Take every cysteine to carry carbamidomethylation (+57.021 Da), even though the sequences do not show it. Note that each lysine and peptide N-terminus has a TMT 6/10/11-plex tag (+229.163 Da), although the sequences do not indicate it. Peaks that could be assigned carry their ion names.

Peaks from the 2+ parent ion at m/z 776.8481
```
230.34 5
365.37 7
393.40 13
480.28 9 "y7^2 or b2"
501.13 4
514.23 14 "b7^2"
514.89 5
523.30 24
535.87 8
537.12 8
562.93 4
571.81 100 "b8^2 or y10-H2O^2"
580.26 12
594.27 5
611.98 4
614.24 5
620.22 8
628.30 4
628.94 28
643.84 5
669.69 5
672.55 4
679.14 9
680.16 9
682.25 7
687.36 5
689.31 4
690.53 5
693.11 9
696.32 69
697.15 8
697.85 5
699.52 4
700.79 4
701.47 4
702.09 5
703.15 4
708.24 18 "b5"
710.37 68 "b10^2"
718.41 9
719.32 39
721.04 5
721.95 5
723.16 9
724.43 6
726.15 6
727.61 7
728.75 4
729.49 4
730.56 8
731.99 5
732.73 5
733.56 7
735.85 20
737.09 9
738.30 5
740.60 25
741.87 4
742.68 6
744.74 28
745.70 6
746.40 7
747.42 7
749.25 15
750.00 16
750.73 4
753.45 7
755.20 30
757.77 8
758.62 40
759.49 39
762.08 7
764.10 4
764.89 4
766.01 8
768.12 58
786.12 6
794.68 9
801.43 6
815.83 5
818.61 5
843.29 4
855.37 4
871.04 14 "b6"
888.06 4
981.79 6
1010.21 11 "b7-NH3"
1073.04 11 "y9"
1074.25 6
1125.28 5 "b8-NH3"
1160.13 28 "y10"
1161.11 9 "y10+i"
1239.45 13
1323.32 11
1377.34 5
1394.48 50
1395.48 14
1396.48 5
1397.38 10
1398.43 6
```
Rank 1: YSGGNYRDNYD
Match probability: 99%
Chemical formula: C64[13C]4H94N17[15N]O24
Monoisotopic mass: 1551.6793 Da
Bonds covered: 6 of 10
Precursor neutral mass: 1551.682 Da
Termini: one end was not made by the enzyme
Order taken from the database: G3-N5, D8-Y10

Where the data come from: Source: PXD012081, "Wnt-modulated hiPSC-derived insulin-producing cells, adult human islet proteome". Sample organism: Homo sapiens. Recorded for this sample: run type: fraction series; material: hiPSC-derived pancreatic endocrine cells and adult pancreatic islets (mixed in TMT pool); extract: basic pH reversed-phase peptide fraction. The peptides result from digestion with trypsin. Instrument: Orbitrap Fusion, CID. Fragments were measured at unit resolution, so match them within 0.5 m/z.